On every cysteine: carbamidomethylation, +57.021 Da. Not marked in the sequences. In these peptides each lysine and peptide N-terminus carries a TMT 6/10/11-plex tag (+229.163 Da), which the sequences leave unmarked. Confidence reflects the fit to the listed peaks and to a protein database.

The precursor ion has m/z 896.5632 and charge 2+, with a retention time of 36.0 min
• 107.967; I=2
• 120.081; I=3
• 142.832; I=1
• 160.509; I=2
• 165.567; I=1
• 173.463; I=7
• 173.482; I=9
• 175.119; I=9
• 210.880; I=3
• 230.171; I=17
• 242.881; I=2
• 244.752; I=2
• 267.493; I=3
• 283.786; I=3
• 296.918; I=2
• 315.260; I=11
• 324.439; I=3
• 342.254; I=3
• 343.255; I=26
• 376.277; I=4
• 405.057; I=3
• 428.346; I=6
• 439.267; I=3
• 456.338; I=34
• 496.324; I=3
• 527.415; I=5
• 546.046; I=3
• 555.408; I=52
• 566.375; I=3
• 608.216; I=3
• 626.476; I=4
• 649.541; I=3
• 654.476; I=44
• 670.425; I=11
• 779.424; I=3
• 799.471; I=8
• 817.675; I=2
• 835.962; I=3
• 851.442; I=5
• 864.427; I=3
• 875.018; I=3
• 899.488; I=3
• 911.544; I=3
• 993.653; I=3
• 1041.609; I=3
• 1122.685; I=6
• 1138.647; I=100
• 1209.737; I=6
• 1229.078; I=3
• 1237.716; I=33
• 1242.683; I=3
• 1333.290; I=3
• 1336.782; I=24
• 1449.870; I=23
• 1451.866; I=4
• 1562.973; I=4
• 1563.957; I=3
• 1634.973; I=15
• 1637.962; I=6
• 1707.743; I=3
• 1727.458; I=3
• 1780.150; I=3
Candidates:
#1 LLVVPLEESPVVLR (confidence 0.99)
Molecular formula: C81[13C]4H147N18[15N]O22
Monoisotopic mass: 1791.1073 Da
Precursor error: +2.6 ppm
Measured neutral mass: 1791.112 Da
Residues the ladder does not order: P5-E7, P10-L13
Peak assignments: 175.119 y1, 230.171 cleaved tag, 315.260 a1, 343.255 b1, 428.346 a2, 456.338 b2, 527.415 a3, 555.408 b3, 654.476 b4, 670.425 y6, 799.471 y7, 993.653 b7, 1138.647 y10, 1209.737 b9, 1237.716 y11, 1336.782 y12, 1449.870 y13

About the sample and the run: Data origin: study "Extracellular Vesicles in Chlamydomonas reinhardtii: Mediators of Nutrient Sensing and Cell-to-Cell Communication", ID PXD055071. The specimen is from Chlamydomonas reinhardtii. The sample: material: extracellular vesicles from culture medium. Cleaved with trypsin. Fragment spectra were generated by HCD and measured on Orbitrap Fusion.